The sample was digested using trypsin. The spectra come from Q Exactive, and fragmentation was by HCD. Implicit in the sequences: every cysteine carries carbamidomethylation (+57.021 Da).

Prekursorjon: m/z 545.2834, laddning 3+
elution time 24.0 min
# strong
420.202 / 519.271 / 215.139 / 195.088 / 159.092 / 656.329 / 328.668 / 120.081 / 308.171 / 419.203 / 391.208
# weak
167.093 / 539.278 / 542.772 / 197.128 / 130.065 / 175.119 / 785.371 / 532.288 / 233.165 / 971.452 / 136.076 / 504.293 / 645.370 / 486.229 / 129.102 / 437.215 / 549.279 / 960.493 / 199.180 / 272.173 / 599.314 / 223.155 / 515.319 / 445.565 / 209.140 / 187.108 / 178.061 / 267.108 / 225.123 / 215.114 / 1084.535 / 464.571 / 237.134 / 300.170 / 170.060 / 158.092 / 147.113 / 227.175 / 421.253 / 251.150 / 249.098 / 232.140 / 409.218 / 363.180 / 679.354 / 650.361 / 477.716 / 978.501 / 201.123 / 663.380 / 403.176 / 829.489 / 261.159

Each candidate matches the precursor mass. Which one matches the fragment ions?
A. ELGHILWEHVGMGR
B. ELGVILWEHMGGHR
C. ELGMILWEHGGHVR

Chosen: A (ELGHILWEHVGMGR). In terms of matched b and y ions, the counts are 16 for A, 1 for B and 1 for C.

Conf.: 0.99
Ion assignments:
y1-NH3 158.092
imm(W) 159.092
int GH-CO 167.093
y1 175.119
int GH 195.088
int IL-CO 199.180
int HV-CO 209.140
y2-NH3 215.114
a2 215.139
int HI-CO 223.155
b2-H2O 225.123
int IL 227.175
y2 232.140
int HV 237.134
int EH-H2O 249.098
int HI 251.150
int EH 267.108
int LW-CO 272.173
int LW 300.170
int LGH 308.171
y6^2 328.668
y3 363.180
y4-NH3 403.176
a4 409.218
b4-H2O 419.203
y4 420.202
int LGHI 421.253
b4 437.215
y11^3 445.565
y12^3 464.571
y8-NH3^2 477.716
y8^2 486.229
y5 519.271
b5-H2O 532.288
prec-H2O^3 539.278
y9^2 542.772
b9-H2O^2 549.279
y10^2 599.314
b6-H2O 645.370
y6 656.329
b6 663.380
y7 785.371
b8-H2O 960.493
y8 971.452
b8 978.501
y9 1084.535